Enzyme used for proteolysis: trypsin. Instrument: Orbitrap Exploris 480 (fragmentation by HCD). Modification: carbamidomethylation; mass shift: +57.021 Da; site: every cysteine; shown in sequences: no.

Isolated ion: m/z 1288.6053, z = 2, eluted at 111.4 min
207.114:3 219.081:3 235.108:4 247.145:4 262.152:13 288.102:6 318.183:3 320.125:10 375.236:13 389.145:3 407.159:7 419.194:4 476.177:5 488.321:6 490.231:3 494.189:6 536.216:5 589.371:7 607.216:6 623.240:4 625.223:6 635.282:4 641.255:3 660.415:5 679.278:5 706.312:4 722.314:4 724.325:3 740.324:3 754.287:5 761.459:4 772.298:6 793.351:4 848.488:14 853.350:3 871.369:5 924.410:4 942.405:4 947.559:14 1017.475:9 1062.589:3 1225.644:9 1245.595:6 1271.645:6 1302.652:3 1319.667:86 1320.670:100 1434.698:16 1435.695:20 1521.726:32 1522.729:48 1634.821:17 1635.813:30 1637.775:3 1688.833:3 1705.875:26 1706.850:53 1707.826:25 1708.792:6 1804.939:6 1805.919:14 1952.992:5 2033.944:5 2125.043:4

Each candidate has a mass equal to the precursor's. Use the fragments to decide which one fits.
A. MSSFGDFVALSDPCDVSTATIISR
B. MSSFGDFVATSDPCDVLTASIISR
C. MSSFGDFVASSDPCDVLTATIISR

MSSFGDFVALSDPCDVSTATIISR, listed as A. The matched b and y ions number 19 for A, 11 for B and 14 for C.

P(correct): 99%
Fragment annotation:
  1320.670 y_12+ iso1
  1319.667 y_12+
  1522.729 y_14+ iso1
  1521.726 y_14+
  1635.813 y_15+ iso1
  1435.695 y_13+ iso1
  1634.821 y_15+
  1434.698 y_13+
  947.559 y_9+
  848.488 y_8+
  262.152 y_2+
  375.236 y_3+
  320.125 FGD internal
  589.371 y_5+
  407.159 SFGD internal
  488.321 y_4+
  1804.939 y_17+
  288.102 b_3-H2O+
  625.223 b_6+
  607.216 b_6-H2O+
  772.298 b_7+
  871.369 b_8+
  660.415 y_6+
  754.287 b_7-H2O+
  235.108 SF internal
  942.405 b_9+
  761.459 y_7+
  247.145 FV internal
  419.194 GDFV internal
  924.410 b_9-H2O+
  1302.652 y_12-NH3+
  207.114 SF-CO internal
  1062.589 y_10+
  219.081 b_2+
  318.183 FVA internal
  1688.833 y_16-NH3+
  853.350 b_8-H2O+